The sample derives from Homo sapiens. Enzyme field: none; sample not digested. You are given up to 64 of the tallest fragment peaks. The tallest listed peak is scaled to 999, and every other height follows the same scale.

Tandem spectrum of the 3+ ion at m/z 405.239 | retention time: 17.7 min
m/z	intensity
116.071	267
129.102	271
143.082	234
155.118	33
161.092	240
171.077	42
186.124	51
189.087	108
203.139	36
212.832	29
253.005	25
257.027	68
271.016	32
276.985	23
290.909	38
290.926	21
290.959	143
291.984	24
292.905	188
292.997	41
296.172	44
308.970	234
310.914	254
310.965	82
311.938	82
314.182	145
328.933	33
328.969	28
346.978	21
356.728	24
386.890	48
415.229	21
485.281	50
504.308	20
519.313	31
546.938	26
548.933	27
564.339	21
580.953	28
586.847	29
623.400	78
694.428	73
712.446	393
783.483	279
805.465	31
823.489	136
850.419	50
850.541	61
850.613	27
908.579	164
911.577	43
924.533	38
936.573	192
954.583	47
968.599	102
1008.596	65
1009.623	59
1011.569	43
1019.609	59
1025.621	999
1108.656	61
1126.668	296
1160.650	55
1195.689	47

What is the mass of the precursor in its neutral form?
It comes to 1212.695 Da, via (m/z − 1.00728) × 3.

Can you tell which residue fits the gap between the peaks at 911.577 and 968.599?
The interval measures 57.022 and matches glycine (G), residue mass 57.021.

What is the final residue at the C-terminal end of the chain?
A, that is, alanine.

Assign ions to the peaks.
203.139 is y2 | 712.446 is y6 | 356.728 is y6^2 | 783.483 is y7 | 911.577 is y8 | 968.599 is y9 | 1025.621 is y10 | 1126.668 is y11 | 189.087 is b2 | 1011.569 is b10 | 1008.596 is y10-17 | 1108.656 is y11-18 | 171.077 is b2-18 | 161.092 is a2 | 186.124 is int. GK | 314.182 is int. GGKA | 623.400 is int. PRKQL

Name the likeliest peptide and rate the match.
STGGKAPRKQLA
Certainty: 99%
Lower-ranked matches: none

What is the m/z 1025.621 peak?
The annotation at m/z 1025.621 is y10, which stands for the last 10 residues (GGKAPRKQLA), charge 1+.

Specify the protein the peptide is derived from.
Histone H3.3 (H3-3A, P84243), residues 11 to 22; the same sequence is also encoded elsewhere (other genes: 5).

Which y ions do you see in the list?
y2, y6, y7, y8, y9, y10 and y11.